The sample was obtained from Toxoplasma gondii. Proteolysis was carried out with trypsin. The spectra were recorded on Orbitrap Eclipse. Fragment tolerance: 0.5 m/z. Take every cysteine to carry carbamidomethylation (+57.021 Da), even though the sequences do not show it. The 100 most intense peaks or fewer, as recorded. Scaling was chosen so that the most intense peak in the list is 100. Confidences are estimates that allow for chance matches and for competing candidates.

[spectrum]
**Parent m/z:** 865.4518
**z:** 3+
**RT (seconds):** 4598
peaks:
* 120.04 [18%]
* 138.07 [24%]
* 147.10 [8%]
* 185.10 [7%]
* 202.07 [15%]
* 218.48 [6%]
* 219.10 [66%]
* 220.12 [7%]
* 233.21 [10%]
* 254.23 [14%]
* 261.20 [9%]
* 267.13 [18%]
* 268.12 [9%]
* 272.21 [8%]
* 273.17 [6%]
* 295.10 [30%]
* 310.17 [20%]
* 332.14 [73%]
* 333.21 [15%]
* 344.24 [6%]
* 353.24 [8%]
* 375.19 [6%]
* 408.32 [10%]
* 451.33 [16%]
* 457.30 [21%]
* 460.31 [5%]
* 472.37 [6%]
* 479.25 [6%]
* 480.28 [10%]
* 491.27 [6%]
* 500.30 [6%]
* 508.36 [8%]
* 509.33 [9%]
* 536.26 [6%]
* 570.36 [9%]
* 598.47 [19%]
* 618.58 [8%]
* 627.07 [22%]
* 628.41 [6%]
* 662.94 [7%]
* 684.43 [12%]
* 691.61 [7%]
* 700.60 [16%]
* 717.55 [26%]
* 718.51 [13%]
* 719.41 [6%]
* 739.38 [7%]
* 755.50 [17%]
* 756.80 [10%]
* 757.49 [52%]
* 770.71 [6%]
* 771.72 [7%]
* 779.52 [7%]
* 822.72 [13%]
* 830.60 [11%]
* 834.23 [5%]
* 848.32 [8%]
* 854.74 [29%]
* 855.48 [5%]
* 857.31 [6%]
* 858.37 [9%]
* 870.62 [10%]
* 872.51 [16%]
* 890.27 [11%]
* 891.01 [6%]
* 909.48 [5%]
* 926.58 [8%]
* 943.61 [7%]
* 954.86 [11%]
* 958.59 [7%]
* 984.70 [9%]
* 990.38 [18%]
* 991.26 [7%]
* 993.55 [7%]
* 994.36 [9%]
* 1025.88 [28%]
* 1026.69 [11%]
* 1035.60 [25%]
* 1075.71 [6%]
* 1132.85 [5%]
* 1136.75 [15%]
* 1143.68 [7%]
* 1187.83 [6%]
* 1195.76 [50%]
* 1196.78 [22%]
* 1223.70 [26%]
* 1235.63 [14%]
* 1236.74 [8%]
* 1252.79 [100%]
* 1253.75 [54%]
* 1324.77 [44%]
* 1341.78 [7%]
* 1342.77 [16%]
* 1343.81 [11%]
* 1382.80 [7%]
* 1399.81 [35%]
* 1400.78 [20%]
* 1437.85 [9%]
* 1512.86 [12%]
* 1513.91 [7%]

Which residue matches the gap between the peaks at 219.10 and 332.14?
The match is leucine or isoleucine (L/I): gap 113.04, residue mass 113.08.

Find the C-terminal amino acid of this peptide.
Arginine, R.

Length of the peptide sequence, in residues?
26 residues in total.

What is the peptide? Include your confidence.
AFLNVAAEAPASAGPM[Oxidation]HLIPGTSSLR [99%]

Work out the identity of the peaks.
imm F 120.04, b2 219.10, b3 332.14, y3 375.19, y9++ 472.37, y17+++ 570.36, b13-H2O++ or b6-H2O 598.47, b14-H2O++ 627.07, y12++ 662.94, b15++ or y21+++ 684.43, y13++ 691.61, y7 717.55, y7 iso1 718.51, b16++ 757.49, y15++ 770.71, y8 830.60, y17++ 854.74, y18++ 890.27, y9-NH3 926.58, y9 943.61, y19++ 954.86, b10 984.70, y20++ 990.38, y21++ 1025.88, y12 1324.77

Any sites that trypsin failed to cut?
It has none.

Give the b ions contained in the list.
b2, b3, b10 and b16.

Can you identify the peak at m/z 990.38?
For m/z 990.38, the assignment is y20++: the last 20 residues (AEAPASAGPMHLIPGTSSLR), charge 2+.

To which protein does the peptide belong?
Lanthionine synthetase C family protein (TGME49_213730, S8FC38), residues 11 to 36.